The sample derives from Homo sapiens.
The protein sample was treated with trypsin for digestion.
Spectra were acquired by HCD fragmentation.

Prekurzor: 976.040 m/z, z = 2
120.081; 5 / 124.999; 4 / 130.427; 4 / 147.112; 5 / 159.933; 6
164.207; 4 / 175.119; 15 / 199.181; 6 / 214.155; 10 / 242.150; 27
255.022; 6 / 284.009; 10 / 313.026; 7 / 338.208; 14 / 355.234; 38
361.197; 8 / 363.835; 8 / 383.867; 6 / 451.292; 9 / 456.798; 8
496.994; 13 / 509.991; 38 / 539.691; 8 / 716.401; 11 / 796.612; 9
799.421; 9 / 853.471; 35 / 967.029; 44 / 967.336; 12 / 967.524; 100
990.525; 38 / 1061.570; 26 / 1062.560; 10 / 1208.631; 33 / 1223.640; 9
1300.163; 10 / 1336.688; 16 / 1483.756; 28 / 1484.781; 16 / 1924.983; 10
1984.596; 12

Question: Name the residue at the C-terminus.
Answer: It is arginine (R).

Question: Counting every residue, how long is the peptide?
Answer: It contains 15 residues.

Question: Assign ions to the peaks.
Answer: 175.119 = y1 +R, 361.197 = y2 +W, 716.401 = y5 +LEL, 853.471 = y6 +H, 990.525 = y7 +H, 1061.570 = y8 +A, 1208.631 = y9 +F, 1336.688 = y10 +Q, 1483.756 = y11 +F, 242.150 = b2 +QL, 355.234 = b3 +L, 338.208 = b3-17, 451.292 = b4-17, 214.155 = a2, 967.029 = parent-18^2, 967.524 = parent-17^2, 120.081 = F immonium

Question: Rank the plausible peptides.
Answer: QLLLFQFAHHLELWR (confidence 99%)

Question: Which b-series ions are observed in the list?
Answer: b2 and b3.